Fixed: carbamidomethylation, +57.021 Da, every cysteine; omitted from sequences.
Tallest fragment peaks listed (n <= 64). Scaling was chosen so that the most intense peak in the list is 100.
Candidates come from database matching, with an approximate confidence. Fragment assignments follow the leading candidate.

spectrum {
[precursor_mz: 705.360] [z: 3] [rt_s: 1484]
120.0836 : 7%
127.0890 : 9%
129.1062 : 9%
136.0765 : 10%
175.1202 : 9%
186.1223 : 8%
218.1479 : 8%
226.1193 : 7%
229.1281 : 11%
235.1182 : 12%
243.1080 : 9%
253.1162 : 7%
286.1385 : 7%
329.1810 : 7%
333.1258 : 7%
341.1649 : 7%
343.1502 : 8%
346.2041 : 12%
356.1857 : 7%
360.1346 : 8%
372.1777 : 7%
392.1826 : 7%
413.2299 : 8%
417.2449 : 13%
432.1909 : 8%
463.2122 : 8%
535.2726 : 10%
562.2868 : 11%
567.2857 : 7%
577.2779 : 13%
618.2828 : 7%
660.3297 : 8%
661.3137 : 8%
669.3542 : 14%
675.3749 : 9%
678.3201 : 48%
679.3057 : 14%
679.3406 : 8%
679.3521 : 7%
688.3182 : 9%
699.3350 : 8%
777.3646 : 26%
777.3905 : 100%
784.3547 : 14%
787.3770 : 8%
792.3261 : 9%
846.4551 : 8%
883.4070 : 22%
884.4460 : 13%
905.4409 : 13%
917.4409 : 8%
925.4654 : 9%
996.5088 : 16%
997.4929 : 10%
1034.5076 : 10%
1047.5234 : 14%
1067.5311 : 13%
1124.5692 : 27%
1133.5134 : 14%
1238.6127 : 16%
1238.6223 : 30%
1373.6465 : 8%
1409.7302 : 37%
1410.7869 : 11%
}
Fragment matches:
136.0765	imm. Y
218.1479	y2
243.1080	int(AGN)
329.1810	y3-NH3
346.2041	y3
360.1346	int(CAQ)
417.2449	y4
432.1909	int(VTCA)
577.2779	y5
660.3297	b13-H2O^2
669.3542	b13^2
675.3749	int(PHIDVI)
678.3201	y6
777.3905	y7
784.3547	b7
996.5088	b9
1047.5234	y10
1124.5692	b11
1238.6127	b12
Leading candidate: SAYPHIDVIAGNVVTCAQAK, probability 99%
Modifications: only the fixed ones
Chemical formula: C92H148N26O29S
Monoisotopic mass: 2113.0626 Da
Source protein: Inosine-5'-monophosphate dehydrogenase (TASK_LOCUS8580, A0A0R3WCX2)
Position in protein: 285-304
Stretches of unproven order: S1-D7, V8-I9, A19-K20

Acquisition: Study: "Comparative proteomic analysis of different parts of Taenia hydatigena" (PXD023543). Sampled organism(s): Taenia hydatigena. Enzyme used for proteolysis: trypsin. The data come from TripleTOF 5600.